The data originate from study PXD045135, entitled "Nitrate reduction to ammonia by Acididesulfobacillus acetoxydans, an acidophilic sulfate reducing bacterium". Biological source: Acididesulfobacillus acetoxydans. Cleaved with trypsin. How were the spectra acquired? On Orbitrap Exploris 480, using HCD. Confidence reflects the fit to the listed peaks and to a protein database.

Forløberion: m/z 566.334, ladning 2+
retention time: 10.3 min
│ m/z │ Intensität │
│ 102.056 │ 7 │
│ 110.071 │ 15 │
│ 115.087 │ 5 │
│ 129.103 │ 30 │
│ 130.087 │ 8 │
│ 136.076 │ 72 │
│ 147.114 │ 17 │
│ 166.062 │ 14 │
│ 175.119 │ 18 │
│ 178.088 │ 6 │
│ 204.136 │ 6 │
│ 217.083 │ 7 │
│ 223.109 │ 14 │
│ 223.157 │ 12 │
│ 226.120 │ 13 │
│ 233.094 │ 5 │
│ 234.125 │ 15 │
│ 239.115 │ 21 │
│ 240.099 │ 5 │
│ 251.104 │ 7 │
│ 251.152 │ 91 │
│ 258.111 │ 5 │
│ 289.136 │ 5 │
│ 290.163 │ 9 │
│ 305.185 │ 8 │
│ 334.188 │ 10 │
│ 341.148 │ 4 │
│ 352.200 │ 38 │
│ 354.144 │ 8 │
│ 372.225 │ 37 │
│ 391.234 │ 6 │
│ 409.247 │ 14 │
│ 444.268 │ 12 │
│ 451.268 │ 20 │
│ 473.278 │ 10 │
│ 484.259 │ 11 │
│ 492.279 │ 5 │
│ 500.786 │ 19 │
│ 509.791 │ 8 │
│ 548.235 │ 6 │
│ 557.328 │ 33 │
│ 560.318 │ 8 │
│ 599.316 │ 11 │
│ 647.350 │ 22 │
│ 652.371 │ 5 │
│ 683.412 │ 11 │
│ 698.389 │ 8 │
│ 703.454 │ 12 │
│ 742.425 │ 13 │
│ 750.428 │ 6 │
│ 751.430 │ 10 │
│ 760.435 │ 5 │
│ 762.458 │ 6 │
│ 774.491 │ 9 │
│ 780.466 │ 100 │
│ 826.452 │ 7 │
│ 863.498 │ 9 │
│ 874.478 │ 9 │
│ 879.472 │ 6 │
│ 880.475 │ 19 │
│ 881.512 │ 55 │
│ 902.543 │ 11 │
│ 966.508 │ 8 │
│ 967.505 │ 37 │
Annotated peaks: [(147.114, "y1"), (372.225, "y3"), (473.278, "y4"), (683.412, "y6"), (780.466, "y7"), (881.512, "y8"), (509.791, "y9^2+"), (251.152, "b2"), (352.200, "b3"), (760.435, "b7"), (129.103, "y1-H2O"), (130.087, "y1-NH3"), (762.458, "y7-H2O"), (863.498, "y8-H2O"), (500.786, "y9-H2O^2+"), (334.188, "b3-H2O"), (742.425, "b7-H2O"), (223.157, "a2"), (557.328, "parent-H2O^2+"), (226.120, "internal PQ"), (239.115, "internal HT"), (409.247, "internal TPPL"), (110.071, "immonium H")]
Putative peptide: LHTPPLTPQK (almost certain, 99%)
Modifications: none | Elemental formula: C52H86N14O14 | Calculated mass: 1130.6448 Da | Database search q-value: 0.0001 | Measured neutral mass: 1130.653 Da